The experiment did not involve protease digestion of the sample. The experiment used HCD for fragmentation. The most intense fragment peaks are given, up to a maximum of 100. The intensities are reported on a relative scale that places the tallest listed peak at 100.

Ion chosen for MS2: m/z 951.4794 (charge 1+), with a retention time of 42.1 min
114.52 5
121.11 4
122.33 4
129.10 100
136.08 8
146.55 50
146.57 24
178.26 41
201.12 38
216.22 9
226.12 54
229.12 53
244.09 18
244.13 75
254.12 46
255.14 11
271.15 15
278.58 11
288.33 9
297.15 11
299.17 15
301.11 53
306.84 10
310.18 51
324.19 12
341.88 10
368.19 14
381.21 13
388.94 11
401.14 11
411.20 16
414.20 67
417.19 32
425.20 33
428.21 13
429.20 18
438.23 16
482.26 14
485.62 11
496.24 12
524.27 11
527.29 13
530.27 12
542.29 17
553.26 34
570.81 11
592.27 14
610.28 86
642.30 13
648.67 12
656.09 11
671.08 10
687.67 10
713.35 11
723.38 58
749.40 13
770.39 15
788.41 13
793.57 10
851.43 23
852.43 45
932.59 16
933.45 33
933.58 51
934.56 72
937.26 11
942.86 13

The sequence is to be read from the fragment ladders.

A neutral mass of 950.472 Da follows from the precursor at m/z 951.4794 with charge 1+.

y series, C-terminal end first, starting from the mass of water plus a proton (19.018):
y2 310.18: +291.16 = possibly K + Y (order not shown)
y3 425.20: +115.02 = D
y4 496.24: +71.04 = A
y5 553.26: +57.02 = G
y6 610.28: +57.02 = G
y7 723.38: +113.10 = L/I
The whole peptide (MH+) lies 228.10 above the last y ion, matching possibly D + L/I, or E + V, or M + P, or N + N (order not shown)

For the b series, read from the N-terminus and start from a proton (1.007):
b2 229.12: +228.11 = possibly D + L/I, or E + V, or M + P (order not shown)
b? 527.29: +298.17 = an unresolved gap
b? 642.30: +115.01 = D
b? 770.39: +128.09 = K
Final b -> MH+ less water: 163.08 = Y

These singly charged ions give only part of the sequence: [gap 228.11]LGGADKY. L stands for leucine or isoleucine, which have the same mass.

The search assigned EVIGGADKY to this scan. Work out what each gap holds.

EV weighs 228.111, for the gap of 228.11.
Total: 950.471 Da calculated, 950.472 Da from the precursor.

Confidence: 99%
Fragment assignments: y2 = 310.18, y3 = 425.20, y4 = 496.24, y5 = 553.26, y6 = 610.28, y7 = 723.38, b2 = 229.12, b6 = 527.29, b7 = 642.30, b8 = 770.39, y6-H2O = 592.27, b4-H2O = 381.21, b5-H2O = 438.23, a2 = 201.12, internal GAD = 244.09, internal IGGA = 299.17, internal GGAD = 301.11, Y immonium = 136.08